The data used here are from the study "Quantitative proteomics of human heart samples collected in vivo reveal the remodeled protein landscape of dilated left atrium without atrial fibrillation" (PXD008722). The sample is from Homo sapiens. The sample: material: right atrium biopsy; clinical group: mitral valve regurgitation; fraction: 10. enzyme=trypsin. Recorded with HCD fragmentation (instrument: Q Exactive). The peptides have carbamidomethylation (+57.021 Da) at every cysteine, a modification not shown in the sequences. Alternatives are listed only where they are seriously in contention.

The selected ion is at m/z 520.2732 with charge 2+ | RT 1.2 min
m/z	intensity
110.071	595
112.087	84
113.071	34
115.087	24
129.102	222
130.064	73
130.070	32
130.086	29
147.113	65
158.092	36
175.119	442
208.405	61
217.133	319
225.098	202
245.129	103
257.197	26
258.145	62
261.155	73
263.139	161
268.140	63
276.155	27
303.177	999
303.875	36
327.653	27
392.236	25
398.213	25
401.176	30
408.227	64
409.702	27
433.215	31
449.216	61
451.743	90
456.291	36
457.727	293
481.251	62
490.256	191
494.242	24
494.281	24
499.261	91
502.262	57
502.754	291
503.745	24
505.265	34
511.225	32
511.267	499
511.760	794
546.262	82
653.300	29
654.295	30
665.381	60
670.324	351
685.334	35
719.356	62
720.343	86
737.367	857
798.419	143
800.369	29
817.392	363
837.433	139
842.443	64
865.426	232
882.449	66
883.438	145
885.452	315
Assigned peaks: 175.12 is y1, 303.18 is y3, 546.26 is y5, 408.23 is y7^2, 451.74 is y8^2, 225.10 is b2, 494.28 is b4, 737.37 is b6, 865.43 is b8, 433.22 is b8^2, 158.09 is y1-NH3, 401.18 is y4-NH3, 685.33 is y6-NH3, 798.42 is y7-NH3, 885.45 is y8-NH3, 719.36 is b6-H2O, 720.34 is b6-NH3, 837.43 is a8, 511.27 is p-H2O^2, 511.76 is p-NH3^2, 110.07 is imm. H, 112.09 is imm. R-NH3
Shortlist:
- HSLRQDGAR (99%)
Mods: none; Formula: C41H70N18O14; Error: -0.0 ppm; Share of listed intensity explained: 60%; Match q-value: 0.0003; Source protein: Obscurin (OBSCN, Q5VST9); Measured neutral mass: 1038.532 Da; Order taken from the database: L3-R4, Q5-D6, G7-A8